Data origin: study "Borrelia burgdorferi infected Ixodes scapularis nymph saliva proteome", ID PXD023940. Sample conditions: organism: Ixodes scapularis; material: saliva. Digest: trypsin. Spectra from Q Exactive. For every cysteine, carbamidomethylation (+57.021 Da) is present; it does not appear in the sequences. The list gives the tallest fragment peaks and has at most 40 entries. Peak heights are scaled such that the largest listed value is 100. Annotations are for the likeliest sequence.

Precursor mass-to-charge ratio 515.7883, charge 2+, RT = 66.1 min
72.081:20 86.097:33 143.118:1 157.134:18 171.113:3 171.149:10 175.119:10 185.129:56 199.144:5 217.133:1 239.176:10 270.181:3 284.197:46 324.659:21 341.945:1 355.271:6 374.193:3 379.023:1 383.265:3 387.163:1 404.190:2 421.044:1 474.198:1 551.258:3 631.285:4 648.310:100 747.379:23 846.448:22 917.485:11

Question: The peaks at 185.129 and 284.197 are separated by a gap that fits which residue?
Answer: The step is 99.068; valine (V) has residue mass 99.068 and matches it.

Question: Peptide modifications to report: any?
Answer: No.

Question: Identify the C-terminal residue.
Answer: Arginine, R.

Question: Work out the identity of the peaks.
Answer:
175.12 → y1
404.19 → y3
551.26 → y4
648.31 → y5
324.66 → y5^2
747.38 → y6
374.19 → y6^2
846.45 → y7
917.49 → y8
185.13 → b2
284.20 → b3
383.27 → b4
387.16 → y3-17
631.29 → y5-17
157.13 → a2
355.27 → a4
143.12 → int(AV-28)
171.11 → int(AV)
171.15 → int(VV-28)
199.14 → int(VV)
270.18 → int(AVV)
474.20 → int(PFND)
72.08 → V immonium
86.10 → L/I immonium

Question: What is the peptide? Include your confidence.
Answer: {"IAVVPFNDR": "99%"}